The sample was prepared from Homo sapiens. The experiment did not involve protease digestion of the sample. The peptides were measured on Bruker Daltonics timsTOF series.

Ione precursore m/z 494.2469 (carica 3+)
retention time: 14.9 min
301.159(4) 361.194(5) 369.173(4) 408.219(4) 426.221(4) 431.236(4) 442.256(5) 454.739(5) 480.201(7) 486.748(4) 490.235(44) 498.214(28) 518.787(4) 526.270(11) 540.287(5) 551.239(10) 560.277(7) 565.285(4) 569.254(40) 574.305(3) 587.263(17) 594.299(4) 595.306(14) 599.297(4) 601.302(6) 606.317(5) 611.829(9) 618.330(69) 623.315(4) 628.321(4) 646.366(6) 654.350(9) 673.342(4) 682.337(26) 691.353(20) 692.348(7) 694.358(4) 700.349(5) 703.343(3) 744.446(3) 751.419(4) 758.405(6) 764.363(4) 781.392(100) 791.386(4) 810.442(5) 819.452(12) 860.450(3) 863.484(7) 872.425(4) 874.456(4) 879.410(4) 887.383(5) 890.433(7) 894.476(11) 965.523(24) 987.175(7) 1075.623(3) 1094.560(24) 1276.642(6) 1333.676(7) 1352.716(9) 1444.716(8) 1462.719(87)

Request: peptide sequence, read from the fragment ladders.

The precursor appears at m/z 494.2469 with charge 3+; its neutral mass is 1479.719 Da.

y-ion series, C-terminus onward, starting at 19.018 (water plus a proton):
y2 361.194: +342.176 = tentatively R + W, order unknown
y3 490.235: +129.041 = E
y4 618.330: +128.095 = K
y5 781.392: +163.062 = Y
y6 894.476: +113.084 = L/I
y7 965.523: +71.047 = A
y8 1094.560: +129.037 = E
Step from the final y ion to the whole peptide (MH+): 386.17 = an unresolved gap

With a proton (1.007) as the starting point, the b ladder from the N-terminus reads:
b 587.263: +586.256 = an unresolved gap
b 700.349: +113.086 = L/I
b 1276.642: +576.293 = an unresolved gap
MH+ minus water minus the last b ion: 186.07 = W

Joining the ladders at b 1276.642 and y 361.194: 156.10 = R

Partial sequence: [386.17 Da]EALYKERW. Leu and Ile weigh the same, so both are written L.

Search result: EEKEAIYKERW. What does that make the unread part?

386.17: EEK, 386.180 by calculation
Whole peptide: calculated 1479.736 Da, measured 1479.719.

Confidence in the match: 99%
Assignments: {"301.16": "y4-NH3++", "361.19": "y2", "369.17": "b3-H2O", "408.22": "y9+++", "442.26": "internal KEAI", "490.24": "y3", "498.21": "b4-H2O", "569.25": "b5-H2O", "587.26": "b5", "601.30": "y4-NH3", "611.83": "y9++", "618.33": "y4", "682.34": "b6-H2O", "700.35": "b6", "764.36": "y5-NH3", "781.39": "y5", "894.48": "y6", "965.52": "y7", "1094.56": "y8", "1276.64": "b10", "1333.68": "y10-H2O"}